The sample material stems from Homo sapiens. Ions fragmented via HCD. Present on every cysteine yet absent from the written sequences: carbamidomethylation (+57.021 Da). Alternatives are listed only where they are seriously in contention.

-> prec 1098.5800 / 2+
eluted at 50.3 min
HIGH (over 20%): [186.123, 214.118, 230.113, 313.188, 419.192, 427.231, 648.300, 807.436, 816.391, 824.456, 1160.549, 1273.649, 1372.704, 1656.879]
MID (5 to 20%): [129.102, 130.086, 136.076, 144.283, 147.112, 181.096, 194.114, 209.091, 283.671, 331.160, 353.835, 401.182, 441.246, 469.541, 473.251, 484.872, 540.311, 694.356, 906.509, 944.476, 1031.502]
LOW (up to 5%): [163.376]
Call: NVVNLGNLVIESKPAPGYTPN
Certainty: 99%
Modified residues: none
Formula: C98H158N26O31
Monoisotopic mass: 2195.1586 Da
Precursor mass error: -6.0 ppm
Cleavages seen: 13 of 20
Taxon: Homo sapiens
Precursor neutral mass: 2195.145 Da
Stretches of unproven order: N1-V2, G6-L8, P14-A15, P16-Y18, P20-N21
Peak annotations: Imm-Y 136.076, a2 186.123, b2 214.118, y2 230.113, b3 313.188, y3 331.160, int PGYT 419.192, b4 427.231, b5 540.311, y6 648.300, b7-NH3 694.356, b8-NH3 807.436, y8 816.391, b8 824.456, b9-NH3 906.509, y9 944.476, y10 1031.502, y11 1160.549, y12 1273.649, y13 1372.704, y16 1656.879